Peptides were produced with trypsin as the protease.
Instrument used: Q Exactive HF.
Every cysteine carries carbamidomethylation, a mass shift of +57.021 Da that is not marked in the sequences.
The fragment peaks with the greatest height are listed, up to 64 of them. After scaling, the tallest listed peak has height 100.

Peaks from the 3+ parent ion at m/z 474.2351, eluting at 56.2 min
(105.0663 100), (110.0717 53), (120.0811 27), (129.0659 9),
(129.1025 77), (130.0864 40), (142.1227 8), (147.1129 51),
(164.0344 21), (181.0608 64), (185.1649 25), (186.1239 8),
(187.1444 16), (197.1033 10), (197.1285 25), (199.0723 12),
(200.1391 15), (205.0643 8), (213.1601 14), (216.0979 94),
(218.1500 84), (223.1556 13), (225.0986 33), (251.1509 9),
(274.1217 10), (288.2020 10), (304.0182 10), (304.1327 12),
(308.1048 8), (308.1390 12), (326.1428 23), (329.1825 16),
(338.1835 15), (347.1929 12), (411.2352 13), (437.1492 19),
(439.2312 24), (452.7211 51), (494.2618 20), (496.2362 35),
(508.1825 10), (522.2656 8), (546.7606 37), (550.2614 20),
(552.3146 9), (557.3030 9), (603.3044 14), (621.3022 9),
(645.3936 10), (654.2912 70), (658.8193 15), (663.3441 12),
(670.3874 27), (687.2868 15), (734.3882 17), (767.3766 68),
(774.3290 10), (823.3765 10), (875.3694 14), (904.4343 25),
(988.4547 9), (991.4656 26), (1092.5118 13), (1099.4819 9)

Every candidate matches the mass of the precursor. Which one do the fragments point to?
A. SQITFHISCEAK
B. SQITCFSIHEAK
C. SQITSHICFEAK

C, which is SQITSHICFEAK.

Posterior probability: 0.99
Peaks accounted for:
mz,ion
110.0717,Imm-H
120.0811,Imm-F
129.1025,y1-H2O
130.0864,y1-NH3
147.1129,y1
197.1033,int(SH-CO)
199.0723,b2-NH3
200.1391,y2-H2O
216.0979,b2
218.1500,y2
223.1556,int(HI-CO)
225.0986,int(SH)
251.1509,int(HI)
274.1217,int(IC)
308.1048,int(CF)
329.1825,b3
338.1835,int(SHI)
347.1929,y3
437.1492,int(CFE)
439.2312,int(ITSH)
452.7211,y7²⁺
494.2618,y4
496.2362,y8²⁺
508.1825,int(CFEA)
546.7606,y9²⁺
603.3044,y10²⁺
654.2912,y5
658.8193,y11-NH3²⁺
767.3766,y6
904.4343,y7
991.4656,y8
1092.5118,y9